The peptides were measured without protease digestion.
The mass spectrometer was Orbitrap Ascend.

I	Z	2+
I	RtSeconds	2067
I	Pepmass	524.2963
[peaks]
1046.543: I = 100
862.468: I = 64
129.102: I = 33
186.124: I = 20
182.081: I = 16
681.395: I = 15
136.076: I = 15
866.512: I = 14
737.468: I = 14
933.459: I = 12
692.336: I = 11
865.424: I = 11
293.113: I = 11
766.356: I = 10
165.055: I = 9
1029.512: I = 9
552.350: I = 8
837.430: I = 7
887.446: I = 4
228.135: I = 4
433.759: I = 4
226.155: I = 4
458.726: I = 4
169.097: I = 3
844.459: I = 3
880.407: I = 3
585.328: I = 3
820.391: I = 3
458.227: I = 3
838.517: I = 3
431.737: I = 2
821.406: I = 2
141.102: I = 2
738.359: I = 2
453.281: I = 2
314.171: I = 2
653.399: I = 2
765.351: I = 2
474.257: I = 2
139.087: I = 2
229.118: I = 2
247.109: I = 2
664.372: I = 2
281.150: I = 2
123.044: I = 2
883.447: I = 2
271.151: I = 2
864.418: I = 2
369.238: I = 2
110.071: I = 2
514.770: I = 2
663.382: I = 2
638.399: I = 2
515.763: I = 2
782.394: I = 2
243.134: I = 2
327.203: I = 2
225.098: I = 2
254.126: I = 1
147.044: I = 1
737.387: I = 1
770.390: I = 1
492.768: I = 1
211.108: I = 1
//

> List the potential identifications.
  GKPKVQVEY, 0.98

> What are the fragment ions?
136.076,imm. Y
169.097,b2-NH3
182.081,y1
186.124,b2
293.113,y2-H2O
327.203,internal VQV
369.238,b7^2+
431.737,y7^2+
433.759,b8^2+
453.281,internal PKVQ
552.350,internal PKVQV
638.399,b6
681.395,internal PKVQVE
737.468,b7
838.517,a8
844.459,y7-H2O
862.468,y7
866.512,b8

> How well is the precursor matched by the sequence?
Computed m/z 524.2953, giving +1.9 ppm error.

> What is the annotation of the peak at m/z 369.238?
m/z 369.238 = b7^2+; the first 7 residues (GKPKVQV), charge 2+.